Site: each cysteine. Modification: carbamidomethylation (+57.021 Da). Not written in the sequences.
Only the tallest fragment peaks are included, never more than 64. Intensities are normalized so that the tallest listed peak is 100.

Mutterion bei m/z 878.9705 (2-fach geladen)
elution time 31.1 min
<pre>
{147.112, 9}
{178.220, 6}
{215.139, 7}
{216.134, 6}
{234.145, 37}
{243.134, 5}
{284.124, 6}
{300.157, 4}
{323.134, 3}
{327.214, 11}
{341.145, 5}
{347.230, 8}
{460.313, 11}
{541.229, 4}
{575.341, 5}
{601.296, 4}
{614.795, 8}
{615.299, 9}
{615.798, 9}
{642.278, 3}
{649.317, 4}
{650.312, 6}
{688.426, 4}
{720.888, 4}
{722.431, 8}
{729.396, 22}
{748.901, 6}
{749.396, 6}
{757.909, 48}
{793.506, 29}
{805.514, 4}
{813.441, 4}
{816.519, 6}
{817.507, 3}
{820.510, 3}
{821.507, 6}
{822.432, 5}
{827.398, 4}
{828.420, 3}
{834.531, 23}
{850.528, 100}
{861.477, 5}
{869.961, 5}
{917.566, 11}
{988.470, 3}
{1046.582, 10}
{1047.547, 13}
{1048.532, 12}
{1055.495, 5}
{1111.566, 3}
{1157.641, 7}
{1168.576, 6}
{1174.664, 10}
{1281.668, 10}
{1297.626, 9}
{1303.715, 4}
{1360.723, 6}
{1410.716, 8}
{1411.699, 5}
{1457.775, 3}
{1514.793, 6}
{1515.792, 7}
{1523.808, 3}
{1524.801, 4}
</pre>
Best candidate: LEGPGEQETKLDLISK
Posterior probability: 0.99
Could also be: none
Mods: none
Chemical formula: C76H129N19O28
Monoisotopic mass: 1755.9254 Da
Intensity explained: 49%
Bonds covered: 14 of 15
Order taken from the database: Q7-E8
What each peak is:
<pre>
{147.112, 9} <y1>
{178.220, 6} <unassigned>
{215.139, 7} <a2>
{216.134, 6} <y2-H2O>
{234.145, 37} <y2>
{243.134, 5} <b2>
{284.124, 6} <int(EGP)>
{300.157, 4} <b3>
{323.134, 3} <unassigned>
{327.214, 11} <unassigned>
{341.145, 5} <int(EGPG)>
{347.230, 8} <y3>
{460.313, 11} <y4>
{541.229, 4} <int(PGEQE)>
{575.341, 5} <y5>
{601.296, 4} <unassigned>
{614.795, 8} <unassigned>
{615.299, 9} <unassigned>
{615.798, 9} <unassigned>
{642.278, 3} <int(PGEQET)>
{649.317, 4} <b12²⁺>
{650.312, 6} <unassigned>
{688.426, 4} <y6>
{720.888, 4} <y13-NH3²⁺>
{722.431, 8} <unassigned>
{729.396, 22} <y13²⁺>
{748.901, 6} <y14-H2O²⁺>
{749.396, 6} <y14-NH3²⁺>
{757.909, 48} <y14²⁺>
{793.506, 29} <unassigned>
{805.514, 4} <unassigned>
{813.441, 4} <unassigned>
{816.519, 6} <y7>
{817.507, 3} <unassigned>
{820.510, 3} <unassigned>
{821.507, 6} <unassigned>
{822.432, 5} <y15²⁺>
{827.398, 4} <unassigned>
{828.420, 3} <unassigned>
{834.531, 23} <unassigned>
{850.528, 100} <unassigned>
{861.477, 5} <unassigned>
{869.961, 5} <p-H2O²⁺>
{917.566, 11} <y8>
{988.470, 3} <unassigned>
{1046.582, 10} <unassigned>
{1047.547, 13} <unassigned>
{1048.532, 12} <unassigned>
{1055.495, 5} <unassigned>
{1111.566, 3} <unassigned>
{1157.641, 7} <y10-NH3>
{1168.576, 6} <unassigned>
{1174.664, 10} <y10>
{1281.668, 10} <unassigned>
{1297.626, 9} <b12>
{1303.715, 4} <y11>
{1360.723, 6} <y12>
{1410.716, 8} <b13>
{1411.699, 5} <unassigned>
{1457.775, 3} <y13>
{1514.793, 6} <y14>
{1515.792, 7} <y14 iso1>
{1523.808, 3} <b14>
{1524.801, 4} <b14 iso1>
</pre>

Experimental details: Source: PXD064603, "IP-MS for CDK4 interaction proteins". The sample derives from Homo sapiens. The proteins had been digested by trypsin. The instrument was Orbitrap Fusion Lumos, and the fragmentation method was HCD.